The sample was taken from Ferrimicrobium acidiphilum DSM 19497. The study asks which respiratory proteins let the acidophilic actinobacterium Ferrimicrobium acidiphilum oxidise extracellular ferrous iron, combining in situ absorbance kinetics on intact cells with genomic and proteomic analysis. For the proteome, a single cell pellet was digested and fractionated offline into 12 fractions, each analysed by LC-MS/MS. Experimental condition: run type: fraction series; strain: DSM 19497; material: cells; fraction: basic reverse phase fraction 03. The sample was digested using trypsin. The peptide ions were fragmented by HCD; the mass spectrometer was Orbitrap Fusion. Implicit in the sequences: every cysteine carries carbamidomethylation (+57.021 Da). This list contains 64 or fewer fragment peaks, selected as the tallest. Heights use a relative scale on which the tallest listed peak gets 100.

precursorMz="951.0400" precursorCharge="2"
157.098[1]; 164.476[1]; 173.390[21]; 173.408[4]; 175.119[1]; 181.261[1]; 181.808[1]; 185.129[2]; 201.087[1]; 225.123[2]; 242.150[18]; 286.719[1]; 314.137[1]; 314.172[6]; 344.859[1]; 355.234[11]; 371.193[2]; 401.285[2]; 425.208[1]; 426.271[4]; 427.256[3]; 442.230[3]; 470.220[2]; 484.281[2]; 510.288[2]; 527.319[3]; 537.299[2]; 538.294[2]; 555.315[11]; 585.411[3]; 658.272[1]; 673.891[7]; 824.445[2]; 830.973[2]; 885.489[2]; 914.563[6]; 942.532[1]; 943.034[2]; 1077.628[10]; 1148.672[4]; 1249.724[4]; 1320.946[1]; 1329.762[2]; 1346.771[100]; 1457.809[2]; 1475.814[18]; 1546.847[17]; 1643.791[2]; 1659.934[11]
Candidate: LQLAEPTAYSELALLLR
Certainty: near certain
Mods: none | Chemical formula: C87H145N21O26 | Precursor mass error: -0.8 ppm | Cleavages seen: 11 of 16 | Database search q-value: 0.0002 | Protein's organism: Ferrimicrobium acidiphilum | Neutral mass: 1900.065 Da
Fragment ions:
* 175.119 = y1
* 401.285 = y3
* 585.411 = y5
* 914.563 = y8
* 1077.628 = y9
* 1148.672 = y10
* 1249.724 = y11
* 1346.771 = y12
* 673.891 = y12(2+)
* 1475.814 = y13
* 1546.847 = y14
* 1659.934 = y15
* 242.150 = b2
* 355.234 = b3
* 426.271 = b4
* 555.315 = b5
* 824.445 = b8
* 1329.762 = y12-NH3
* 1457.809 = y13-H2O
* 885.489 = y16-H2O(2+)
* 225.123 = b2-NH3
* 537.299 = b5-H2O
* 538.294 = b5-NH3
* 527.319 = a5
* 942.532 = prec-NH3(2+)
* 185.129 = int(LA)
* 201.087 = int(AE)
* 314.172 = int(LAE)
* 427.256 = int(ELAL)
* 442.230 = int(QLAE)
* 943.034 = prec-NH3(2+) 13C